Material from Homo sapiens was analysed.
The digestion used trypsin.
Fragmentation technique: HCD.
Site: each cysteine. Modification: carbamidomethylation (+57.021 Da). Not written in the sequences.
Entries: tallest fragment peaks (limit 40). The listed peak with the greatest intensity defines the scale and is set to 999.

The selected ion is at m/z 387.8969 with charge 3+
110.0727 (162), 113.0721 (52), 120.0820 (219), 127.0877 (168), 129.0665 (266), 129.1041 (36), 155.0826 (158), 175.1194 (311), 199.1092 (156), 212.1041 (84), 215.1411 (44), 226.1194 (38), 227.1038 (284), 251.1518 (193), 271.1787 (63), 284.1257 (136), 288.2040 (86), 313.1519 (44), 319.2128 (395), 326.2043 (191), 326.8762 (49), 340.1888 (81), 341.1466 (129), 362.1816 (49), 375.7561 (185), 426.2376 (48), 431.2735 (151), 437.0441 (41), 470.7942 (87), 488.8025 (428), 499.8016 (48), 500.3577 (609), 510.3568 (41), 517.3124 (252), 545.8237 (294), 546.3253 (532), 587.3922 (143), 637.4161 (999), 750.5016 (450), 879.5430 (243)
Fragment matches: [(637.4161, "y5+"), (500.3577, "y4+"), (750.5016, "y6+"), (488.8025, "y8++"), (319.2128, "y5++"), (175.1194, "y1+"), (545.8237, "y10++"), (227.1038, "int PQ[+0.9840]"), (129.0665, "b2+"), (517.3124, "y9++"), (879.5430, "y7+"), (251.1518, "int LH"), (326.2043, "y8+++"), (375.7561, "y6++"), (127.0877, "int GP-CO"), (110.0727, "Imm-H"), (155.0826, "int GP"), (199.1092, "int PQ[+0.9840]-CO"), (284.1257, "int GPQ[+0.9840]"), (341.1466, "int GGPQ[+0.9840]"), (288.2040, "y2+"), (212.1041, "int GGP"), (340.1888, "int PQ[+0.9840]L"), (271.1787, "y2-NH3+")]
Match: AGGPQ[+0.9840]LHLVIR
Certainty: firm, 99%
Mods: deamidation on Q5
Mass error: +2.0 ppm
Share of listed intensity explained: 80%
Cleavages seen: 9 of 10
Taxon: Homo sapiens